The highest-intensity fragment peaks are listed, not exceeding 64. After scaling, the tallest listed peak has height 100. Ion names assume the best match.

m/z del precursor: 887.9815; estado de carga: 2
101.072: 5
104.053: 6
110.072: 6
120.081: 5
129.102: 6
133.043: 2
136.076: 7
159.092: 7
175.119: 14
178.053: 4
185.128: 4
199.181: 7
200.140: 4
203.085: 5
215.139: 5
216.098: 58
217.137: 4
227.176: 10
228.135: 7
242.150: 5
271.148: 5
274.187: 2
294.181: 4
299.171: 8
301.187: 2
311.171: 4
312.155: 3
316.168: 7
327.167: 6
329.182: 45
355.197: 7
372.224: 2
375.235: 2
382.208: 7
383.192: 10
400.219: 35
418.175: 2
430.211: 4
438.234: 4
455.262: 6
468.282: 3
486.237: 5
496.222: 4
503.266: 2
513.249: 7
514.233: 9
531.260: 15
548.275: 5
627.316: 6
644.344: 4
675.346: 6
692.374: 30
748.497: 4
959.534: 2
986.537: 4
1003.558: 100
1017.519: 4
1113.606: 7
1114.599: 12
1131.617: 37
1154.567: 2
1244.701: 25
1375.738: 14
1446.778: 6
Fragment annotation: 1003.558 [y9]; 216.098 [b2]; 329.182 [b3]; 1131.617 [y10]; 400.219 [b4]; 692.374 [y6]; 1244.701 [y11]; 531.260 [b5]; 175.119 [y1]; 1375.738 [y12]; 1114.599 [y10-17]; 383.192 [b4-17]; 514.233 [b5-17]; 299.171 [int. NLA]; 228.135 [int. NL]; 136.076 [imm. Y]; 1113.606 [y10-18]; 316.168 [int. LAM]; 513.249 [b5-18]; 382.208 [b4-18]; 675.346 [y6-17]; 104.053 [imm. M]; 627.316 [b6-17]; 327.167 [int. QPT]; 1446.778 [y13]; 203.085 [int. AM]; 242.150 [int. IQ]; 215.139 [int. TL]; 101.072 [imm. Q]; 185.128 [int. LA]; 430.211 [int. NLAM]; 200.140 [int. NL-28]; 311.171 [b3-18]; 644.344 [b6]; 986.537 [y9-17]; 312.155 [b3-17]; 274.187 [y2]; 503.266 [a5]; 301.187 [a3]; 372.224 [a4]; 375.235 [y3]
Peptide: TNLAMIQPTLPGYTVR, probability 0.99
Formula: C79H131N21O23S
Precursor error: +2.1 ppm
Share of listed intensity explained: 83%
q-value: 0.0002
Residues whose order the peaks leave open: T1-N2, P8-L10, P11-Y13

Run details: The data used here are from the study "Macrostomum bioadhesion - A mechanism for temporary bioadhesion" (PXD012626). The sample originates from Macrostomum lignano. Experimental condition: strain: DV1; material: tail tissue; extract: deglycosylated. Peptides were produced with trypsin as the protease. Fragment spectra were generated by HCD and measured on Q Exactive.